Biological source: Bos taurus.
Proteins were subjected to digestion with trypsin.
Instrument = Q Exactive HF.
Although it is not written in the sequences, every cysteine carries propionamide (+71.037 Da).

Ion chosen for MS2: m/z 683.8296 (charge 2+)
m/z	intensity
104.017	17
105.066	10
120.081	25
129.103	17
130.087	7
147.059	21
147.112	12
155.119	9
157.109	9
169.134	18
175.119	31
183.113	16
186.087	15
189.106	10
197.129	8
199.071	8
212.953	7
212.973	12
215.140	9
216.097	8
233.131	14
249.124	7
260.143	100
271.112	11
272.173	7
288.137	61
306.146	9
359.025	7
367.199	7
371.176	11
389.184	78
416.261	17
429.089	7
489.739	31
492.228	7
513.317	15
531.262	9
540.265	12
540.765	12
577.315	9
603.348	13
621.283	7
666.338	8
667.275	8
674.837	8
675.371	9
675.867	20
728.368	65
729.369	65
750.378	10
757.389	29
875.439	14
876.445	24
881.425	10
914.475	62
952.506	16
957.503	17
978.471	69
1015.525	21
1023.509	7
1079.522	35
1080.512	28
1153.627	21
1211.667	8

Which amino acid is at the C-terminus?
Arginine, i.e. R.

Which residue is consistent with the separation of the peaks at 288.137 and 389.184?
Between the peaks lies a gap of 101.047, matching threonine (T), for which the residue mass is 101.048.

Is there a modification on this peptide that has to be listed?
Yes. The peptide carries the following: oxidation on M6.

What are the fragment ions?
y1 +R (175.119); y5 (603.348); y6 +M(+15.99) (750.378); y7 +M (881.425); y8 +P (978.471); y8++ (489.739); y9 +T (1079.522); y9++ (540.265); b2 +CL (288.137); b3 +T (389.184); y1-H2O (157.109); y8-CH4SO (914.475); y9-CH4SO (1015.525); y9-H2O++ (531.262); b3-H2O (371.176); a1 (147.059); a2 (260.143); y9++ isotope (540.765)

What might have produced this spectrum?
* CLTPMM(+15.99)SEVIR (probable, 95%)